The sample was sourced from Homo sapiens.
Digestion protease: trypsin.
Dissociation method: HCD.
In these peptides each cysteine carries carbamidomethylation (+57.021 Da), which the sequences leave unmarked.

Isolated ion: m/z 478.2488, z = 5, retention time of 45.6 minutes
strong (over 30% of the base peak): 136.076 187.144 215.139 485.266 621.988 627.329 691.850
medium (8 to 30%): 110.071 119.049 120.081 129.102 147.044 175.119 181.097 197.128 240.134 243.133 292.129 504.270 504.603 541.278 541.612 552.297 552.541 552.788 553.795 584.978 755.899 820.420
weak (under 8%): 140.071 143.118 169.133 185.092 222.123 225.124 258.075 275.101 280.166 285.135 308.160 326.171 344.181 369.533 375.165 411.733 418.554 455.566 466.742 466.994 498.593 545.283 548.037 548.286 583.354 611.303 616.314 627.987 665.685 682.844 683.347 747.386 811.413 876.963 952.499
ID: YQTLELEKEFHFNRYLTR, confident
Modified residues: none
Explained intensity: 68%
Neutral mass: 2386.208 Da
Stretches of unproven order: Y1-Q2, N13-T17
Fragment annotation:
110.071  immonium H
120.081  immonium F
136.076  immonium Y
175.119  y1
187.144  int(TL-CO)
197.128  int(TL-H2O)
215.139  int(TL)
225.124  int(LE-H2O)
243.133  int(LE)
275.101  b2-NH3
285.135  int(FH)
292.129  b2
326.171  int(TLE-H2O)
344.181  int(TLE)
369.533  y8(3+)
375.165  b3-H2O
411.733  y6(2+)
418.554  y9(3+)
485.266  y7(2+)
504.270  y11(3+)
504.603  y11(3+) M+1
545.283  y8-NH3(2+)
553.795  y8(2+)
584.978  y13(3+)
627.329  y9(2+)
627.987  y14(3+)
665.685  y15(3+)
682.844  y10-H2O(2+)
683.347  y10-H2O(2+) M+1
691.850  y10(2+)
747.386  y11-NH3(2+)
755.899  y11(2+)
811.413  y12-H2O(2+)
820.420  y12(2+)
876.963  y13(2+)
952.499  y7-NH3